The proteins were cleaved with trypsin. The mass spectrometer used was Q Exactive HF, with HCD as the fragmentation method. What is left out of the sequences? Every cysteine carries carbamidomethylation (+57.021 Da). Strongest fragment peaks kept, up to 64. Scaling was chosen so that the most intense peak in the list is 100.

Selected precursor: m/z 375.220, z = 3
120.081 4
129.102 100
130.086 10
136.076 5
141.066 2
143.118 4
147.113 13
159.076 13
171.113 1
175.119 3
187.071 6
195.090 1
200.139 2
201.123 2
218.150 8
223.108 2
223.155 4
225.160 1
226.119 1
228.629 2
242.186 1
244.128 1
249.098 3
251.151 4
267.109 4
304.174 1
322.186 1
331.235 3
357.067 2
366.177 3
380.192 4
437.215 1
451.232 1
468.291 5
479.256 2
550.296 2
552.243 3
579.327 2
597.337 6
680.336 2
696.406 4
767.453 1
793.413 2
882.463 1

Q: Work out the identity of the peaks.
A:
y1-H2O	129.102
y1-NH3	130.086
y1	147.113
y2-H2O	200.139
y2-NH3	201.123
y2	218.150
b2-NH3	225.160
b2	242.186
internal HIA	322.186
y3	331.235
internal VEH	366.177
internal EHI	380.192
internal AVEH	437.215
internal EHIA	451.232
y4	468.291
y5-H2O	579.327
y5	597.337
y6	696.406
y7	767.453
b7	793.413
y8	882.463

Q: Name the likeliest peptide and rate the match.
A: LKDAVEHIAK [probable]; else IKDAVEHIAK [outside chance]

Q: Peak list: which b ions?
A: b2 and b7.

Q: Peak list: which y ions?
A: y1, y2, y3, y4, y5, y6, y7 and y8.